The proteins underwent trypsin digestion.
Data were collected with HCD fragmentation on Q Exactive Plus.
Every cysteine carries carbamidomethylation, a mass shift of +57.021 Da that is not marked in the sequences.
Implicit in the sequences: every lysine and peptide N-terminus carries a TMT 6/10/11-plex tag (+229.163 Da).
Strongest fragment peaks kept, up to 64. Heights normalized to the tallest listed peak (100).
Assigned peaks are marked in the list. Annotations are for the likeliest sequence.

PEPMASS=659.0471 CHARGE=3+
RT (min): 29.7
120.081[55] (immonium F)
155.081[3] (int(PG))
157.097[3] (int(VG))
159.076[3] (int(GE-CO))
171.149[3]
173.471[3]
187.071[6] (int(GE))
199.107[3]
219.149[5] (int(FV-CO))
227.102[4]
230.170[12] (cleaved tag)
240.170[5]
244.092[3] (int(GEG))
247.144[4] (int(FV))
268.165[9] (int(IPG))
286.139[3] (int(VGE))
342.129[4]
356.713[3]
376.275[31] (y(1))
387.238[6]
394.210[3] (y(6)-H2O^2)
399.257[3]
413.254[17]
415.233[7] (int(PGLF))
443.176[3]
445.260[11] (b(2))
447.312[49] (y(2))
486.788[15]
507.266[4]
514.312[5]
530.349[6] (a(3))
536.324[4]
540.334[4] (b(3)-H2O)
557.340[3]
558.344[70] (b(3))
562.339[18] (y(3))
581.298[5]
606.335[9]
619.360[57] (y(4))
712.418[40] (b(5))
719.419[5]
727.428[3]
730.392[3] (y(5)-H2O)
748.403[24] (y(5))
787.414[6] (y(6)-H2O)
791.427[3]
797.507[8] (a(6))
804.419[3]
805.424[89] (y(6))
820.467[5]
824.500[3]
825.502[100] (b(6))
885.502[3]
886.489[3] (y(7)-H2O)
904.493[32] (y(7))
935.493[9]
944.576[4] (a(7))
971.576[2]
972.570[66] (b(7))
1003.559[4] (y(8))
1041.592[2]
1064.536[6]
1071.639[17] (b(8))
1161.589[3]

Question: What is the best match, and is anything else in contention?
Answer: NTIPGLFVVGEGDAK
Reliability: secure